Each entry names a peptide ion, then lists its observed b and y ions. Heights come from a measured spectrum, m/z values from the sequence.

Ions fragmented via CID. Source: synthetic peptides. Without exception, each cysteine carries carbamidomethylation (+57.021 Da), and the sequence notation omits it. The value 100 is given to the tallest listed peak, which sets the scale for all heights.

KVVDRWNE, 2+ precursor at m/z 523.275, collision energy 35
228.171 7 b2
262.103 4 y2
327.239 4 b3
392.727 2 b6^2
442.266 19 b4
448.183 2 y3
449.748 24 b7^2
459.227 15 y7^2
598.367 7 b5
604.284 26 y4
719.311 26 y5
784.446 7 b6
818.379 100 y6
898.489 4 b7
917.448 63 y7

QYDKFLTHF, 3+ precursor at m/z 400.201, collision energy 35
166.086 20 y1
259.142 11 y4^2
292.129 2 b2
303.145 6 y2
332.676 53 y5^2
341.663 3 b5^2
404.193 28 y3
454.237 14 y7^2
517.277 100 y4
535.251 8 b4
664.345 11 y5

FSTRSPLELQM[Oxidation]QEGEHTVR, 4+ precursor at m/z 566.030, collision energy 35
233.458 1 y6^3
235.108 6 b2
256.651 2 y4^2
276.472 1 y7^3
321.172 2 y5^2
338.674 4 b6^2
349.683 6 y6^2
368.170 4 y9^3
375.235 2 y3
395.216 17 b7^2
410.856 12 y10^3
414.204 4 y7^2
448.551 53 y11^3
459.738 32 b8^2
478.233 9 y8^2
491.565 9 y12^3
492.257 4 b4
512.294 5 y4
516.280 42 b9^2
529.259 2 y13^3
551.751 100 y9^2
579.289 2 b5
580.309 17 b10^2
590.621 2 y15^3
615.780 75 y10^2
642.655 7 y16^3
653.827 7 b11^2
663.311 5 b17^3
672.322 80 y11^2
676.341 72 b6
696.334 5 b18^3
698.358 5 y6
705.348 47 y18^3
717.856 4 b12^2
736.844 60 y12^2
782.377 5 b13^2
789.425 15 b7
793.386 4 y13^2
827.401 1 y7
885.428 2 y15^2
918.468 30 b8
955.459 1 y8
1031.552 5 b9

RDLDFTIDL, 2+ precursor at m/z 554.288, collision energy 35
247.129 52 y2
360.213 7 y3
374.685 2 b6^2
385.219 2 b3
431.227 13 b7^2
461.261 25 y4
488.740 70 b8^2
500.246 4 b4
608.329 2 y5
647.315 14 b5
748.362 20 b6
861.446 100 b7
976.473 26 b8

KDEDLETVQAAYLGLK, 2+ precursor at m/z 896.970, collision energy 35
260.197 2 y2
317.218 9 y3
373.172 11 b3
430.302 13 y4
432.253 4 y8^2
465.724 1 b8^2
481.787 4 y9^2
488.199 23 b4
529.754 5 b9^2
565.272 5 b10^2
593.366 29 y5
596.832 5 y11^2
601.283 22 b5
653.374 6 y12^2
664.403 23 y6
682.322 7 b12^2
710.888 7 y13^2
730.325 34 b6
735.440 35 y7
738.864 4 b13^2
767.375 15 b14^2
775.409 4 y14^2
823.917 25 b15^2
831.373 27 b7
832.923 100 y15^2
863.499 72 y8
930.441 32 b8
962.567 45 y9
1058.500 16 b9
1063.615 92 y10
1129.537 18 b10
1192.657 65 y11
1200.574 26 b11
1305.741 55 y12
1363.638 12 b12
1420.768 18 y13
1476.722 18 b13
1533.743 9 b14
1549.811 14 y14
1646.827 16 b15
1664.838 24 y15

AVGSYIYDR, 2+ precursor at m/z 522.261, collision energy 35
171.113 11 b2
175.119 2 y1
228.134 3 b3
283.650 2 y4^2
290.146 6 y2
315.166 8 b4
365.182 2 y5^2
408.698 5 y6^2
437.209 7 y7^2
453.209 29 y3
478.230 18 b5
486.743 8 y8^2
566.293 30 y4
591.314 12 b6
729.357 27 y5
754.377 5 b7
816.389 7 y6
869.404 3 b8
873.410 100 y7

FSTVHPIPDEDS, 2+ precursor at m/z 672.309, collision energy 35
221.077 2 y2
235.108 2 b2
350.119 2 y3
391.713 19 b7^2
440.240 1 b8^2
455.201 2 y8^2
497.753 3 b9^2
504.735 2 y9^2
555.259 4 y10^2
562.199 86 y5
572.283 13 b5
598.775 2 y11^2
619.788 69 b11^2
772.336 10 y7
782.420 100 b7
879.472 2 b8
909.395 5 y8
994.499 7 b9
1008.463 1 y9
1109.511 9 y10
1123.542 11 b10
1238.569 1 b11

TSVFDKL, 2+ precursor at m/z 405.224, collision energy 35
132.102 4 y1
189.087 41 b2
260.197 4 y2
288.155 9 b3
311.184 16 y5^2
339.676 1 b6^2
375.224 9 y3
435.224 3 b4
522.292 75 y4
550.251 4 b5
621.361 100 y5
678.346 12 b6
708.393 6 y6